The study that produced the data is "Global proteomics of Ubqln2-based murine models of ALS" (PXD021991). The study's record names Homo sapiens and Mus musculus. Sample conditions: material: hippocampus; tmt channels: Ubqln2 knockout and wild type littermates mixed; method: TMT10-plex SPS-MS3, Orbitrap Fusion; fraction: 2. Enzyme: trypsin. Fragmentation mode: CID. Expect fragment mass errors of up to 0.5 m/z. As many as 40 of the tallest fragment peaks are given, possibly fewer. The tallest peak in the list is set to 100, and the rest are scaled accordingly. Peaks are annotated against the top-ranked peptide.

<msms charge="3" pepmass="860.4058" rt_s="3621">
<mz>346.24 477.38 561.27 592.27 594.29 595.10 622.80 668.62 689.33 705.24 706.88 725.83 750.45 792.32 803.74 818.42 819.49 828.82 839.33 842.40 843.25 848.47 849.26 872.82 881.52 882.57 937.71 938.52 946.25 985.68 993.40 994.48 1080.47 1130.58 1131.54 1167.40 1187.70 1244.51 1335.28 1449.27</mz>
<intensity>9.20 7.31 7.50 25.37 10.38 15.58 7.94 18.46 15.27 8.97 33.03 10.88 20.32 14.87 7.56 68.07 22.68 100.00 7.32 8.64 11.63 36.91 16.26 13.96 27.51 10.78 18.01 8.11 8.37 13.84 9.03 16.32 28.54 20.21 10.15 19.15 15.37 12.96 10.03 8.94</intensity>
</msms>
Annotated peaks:
  346.24 y(3)
  477.38 y(4)
  561.27 b(3)
  592.27 y(5)
  594.29 b(9)++
  622.80 b(10)++
  668.62 y(13)++
  689.33 b(4)
  705.24 y(6)
  706.88 b(12)++
  750.45 b(13)++
  792.32 y(7)
  818.42 b(5)
  819.49 b(5) M+1
  828.82 b(15)-H2O++
  881.52 y(18)++
  946.25 y(19)++
  985.68 b(18)-H2O++
  993.40 y(9)
  994.48 b(18)++
  1080.47 y(10)
  1130.58 b(8)
  1131.54 b(8) M+1
  1167.40 y(11)
  1187.70 b(9)
  1244.51 b(10)
First choice: [+229.1629]-MSLQEPSQGGPASSSNSLDMNGR
ID confidence: 99%
Other contenders: n/a
Modified residues: a TMT 6/10/11-plex tag on the N-terminus
Intensity explained: 75%
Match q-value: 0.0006
Protein: Calcium/calmodulin-dependent protein kinase kinase 2 (Camkk2, Q8C078)
Protein positions: 98-120
Neutral mass: 2578.196 Da